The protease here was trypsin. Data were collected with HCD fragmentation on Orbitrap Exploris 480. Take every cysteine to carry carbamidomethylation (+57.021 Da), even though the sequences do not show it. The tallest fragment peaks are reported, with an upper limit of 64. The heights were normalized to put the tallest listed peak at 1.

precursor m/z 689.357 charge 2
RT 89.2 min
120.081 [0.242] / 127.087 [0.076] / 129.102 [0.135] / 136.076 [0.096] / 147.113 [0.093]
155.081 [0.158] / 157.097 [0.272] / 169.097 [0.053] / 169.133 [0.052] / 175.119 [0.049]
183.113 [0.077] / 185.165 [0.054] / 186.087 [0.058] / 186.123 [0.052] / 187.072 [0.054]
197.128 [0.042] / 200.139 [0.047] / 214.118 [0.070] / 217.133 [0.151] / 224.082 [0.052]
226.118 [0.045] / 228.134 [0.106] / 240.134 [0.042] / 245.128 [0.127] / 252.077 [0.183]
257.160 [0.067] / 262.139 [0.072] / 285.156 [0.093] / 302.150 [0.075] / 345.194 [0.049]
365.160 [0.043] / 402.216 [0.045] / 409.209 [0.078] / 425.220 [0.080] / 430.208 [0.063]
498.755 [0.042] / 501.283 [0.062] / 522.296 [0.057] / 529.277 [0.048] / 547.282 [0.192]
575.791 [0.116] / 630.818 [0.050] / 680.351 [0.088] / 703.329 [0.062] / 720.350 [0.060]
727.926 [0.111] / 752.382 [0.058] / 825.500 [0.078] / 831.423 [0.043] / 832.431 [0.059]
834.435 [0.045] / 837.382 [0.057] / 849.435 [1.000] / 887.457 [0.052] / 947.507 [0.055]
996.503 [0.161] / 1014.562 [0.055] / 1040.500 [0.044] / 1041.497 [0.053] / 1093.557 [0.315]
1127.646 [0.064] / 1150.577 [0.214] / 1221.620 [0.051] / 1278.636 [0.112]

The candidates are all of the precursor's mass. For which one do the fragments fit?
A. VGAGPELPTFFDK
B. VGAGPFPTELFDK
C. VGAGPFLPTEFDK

B fits best. The b and y ions that match come to 14 for A, 19 for B and 17 for C.

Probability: 99%
Interpreted peaks: [(147.113, "y1"), (262.139, "y2"), (409.209, "y3"), (522.296, "y4"), (752.382, "y6"), (849.435, "y7"), (425.220, "y7++"), (996.503, "y8"), (498.755, "y8++"), (1093.557, "y9"), (547.282, "y9++"), (1150.577, "y10"), (575.791, "y10++"), (1221.620, "y11"), (1278.636, "y12"), (157.097, "b2"), (228.134, "b3"), (285.156, "b4"), (529.277, "b6"), (831.423, "y7-H2O"), (630.818, "y12-H2O++"), (129.102, "a2"), (200.139, "a3"), (257.160, "a4"), (501.283, "a6"), (680.351, "prec-H2O++"), (127.087, "GP-CO internal"), (155.081, "GP internal"), (186.087, "GAG internal"), (217.133, "PF-CO internal"), (226.118, "AGP internal"), (245.128, "PF internal"), (302.150, "GPF internal"), (703.329, "PTELFD internal"), (120.081, "imm F")]